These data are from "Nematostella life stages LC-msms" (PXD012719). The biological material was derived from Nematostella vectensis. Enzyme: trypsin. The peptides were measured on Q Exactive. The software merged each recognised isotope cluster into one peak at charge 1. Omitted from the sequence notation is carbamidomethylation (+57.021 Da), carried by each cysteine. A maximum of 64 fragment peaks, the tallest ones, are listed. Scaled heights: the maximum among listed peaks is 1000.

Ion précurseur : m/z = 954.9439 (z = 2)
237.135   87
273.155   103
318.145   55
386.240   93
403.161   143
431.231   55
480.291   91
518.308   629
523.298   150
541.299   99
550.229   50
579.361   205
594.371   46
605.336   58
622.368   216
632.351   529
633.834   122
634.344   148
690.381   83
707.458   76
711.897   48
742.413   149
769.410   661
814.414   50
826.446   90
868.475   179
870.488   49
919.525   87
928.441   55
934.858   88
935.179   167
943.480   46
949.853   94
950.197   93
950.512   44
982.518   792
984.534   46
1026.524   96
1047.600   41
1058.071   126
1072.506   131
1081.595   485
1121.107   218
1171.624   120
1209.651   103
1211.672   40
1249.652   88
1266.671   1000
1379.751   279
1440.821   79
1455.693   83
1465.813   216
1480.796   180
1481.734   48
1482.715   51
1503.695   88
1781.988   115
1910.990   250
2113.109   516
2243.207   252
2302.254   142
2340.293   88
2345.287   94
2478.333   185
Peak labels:
403.161  b(4)
1072.506  y(8)
318.145  a(3)
814.414  y(6)
550.229  b(5)
Likeliest peptide: (pyro)-QYAGFSTVEESNKFYR, probability 90%
PTMs: cyclisation to pyroglutamate on the N-terminus
Formula: C87H121N21O28
Monoisotopic mass: 1907.8690 Da
Mass error: +2.2 ppm
Bond coverage: 4 of 15
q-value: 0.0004
Source protein: methylmalonyl-CoA mutase (NEMVEDRAFT_v1g238314, A7RHJ6)
Species: Nematostella vectensis
Neutral mass: 1907.873 Da